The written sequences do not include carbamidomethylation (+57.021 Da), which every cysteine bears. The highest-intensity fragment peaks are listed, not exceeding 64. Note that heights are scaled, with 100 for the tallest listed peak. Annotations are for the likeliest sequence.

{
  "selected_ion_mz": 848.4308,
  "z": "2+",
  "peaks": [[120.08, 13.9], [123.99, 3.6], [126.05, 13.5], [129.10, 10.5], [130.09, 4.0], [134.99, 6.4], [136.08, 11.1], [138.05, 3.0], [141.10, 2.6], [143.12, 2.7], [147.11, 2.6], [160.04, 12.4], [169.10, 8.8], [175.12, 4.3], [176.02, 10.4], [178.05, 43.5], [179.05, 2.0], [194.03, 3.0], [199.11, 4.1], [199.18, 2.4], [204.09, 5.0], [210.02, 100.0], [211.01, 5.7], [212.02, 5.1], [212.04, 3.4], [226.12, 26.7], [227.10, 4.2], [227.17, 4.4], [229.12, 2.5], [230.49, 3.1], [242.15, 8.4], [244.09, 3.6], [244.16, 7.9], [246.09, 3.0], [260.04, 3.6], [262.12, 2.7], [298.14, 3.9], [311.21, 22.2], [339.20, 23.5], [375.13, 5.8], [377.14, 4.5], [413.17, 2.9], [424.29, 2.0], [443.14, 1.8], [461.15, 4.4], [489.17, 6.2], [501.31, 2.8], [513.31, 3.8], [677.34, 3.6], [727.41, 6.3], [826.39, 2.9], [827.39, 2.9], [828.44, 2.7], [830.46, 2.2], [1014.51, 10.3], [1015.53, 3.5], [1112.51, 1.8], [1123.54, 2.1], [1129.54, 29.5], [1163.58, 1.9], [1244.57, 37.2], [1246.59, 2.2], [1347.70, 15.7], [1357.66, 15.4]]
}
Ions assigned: y1 +R = 175.12 | y5 = 501.31 | y7 +PE = 727.41 | y8 +T = 828.44 | y10 +GE = 1014.51 | y11 +D = 1129.54 | y12 +D = 1244.57 | y13 +I = 1357.66 | b2 +PA = 169.10 | b3 +G = 226.12 | b4 +L = 339.20 | y11-NH3 = 1112.51 | a2 = 141.10 | a4 = 311.21 | internal AGL = 242.15 | internal PEA = 298.14
Call: PAGLIDDGETPEAAALR
ID confidence: 0.99
Other possibilities: nothing close
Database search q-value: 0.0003; Protein: ADP-sugar pyrophosphatase (NUDT5, Q9UKK9); Position in protein: 95-111; Measured neutral mass: 1694.847 Da; Cleavage: one end was not made by the enzyme

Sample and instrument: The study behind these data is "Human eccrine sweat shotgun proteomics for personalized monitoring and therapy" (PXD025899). Sample organism: Homo sapiens. The sample: material: eccrine sweat; clinical group: healthy. Proteins were proteolysed with trypsin. Data were collected on Q Exactive Plus. Fragment m/z values are singly charged equivalents where a charge could be assigned, and as recorded otherwise.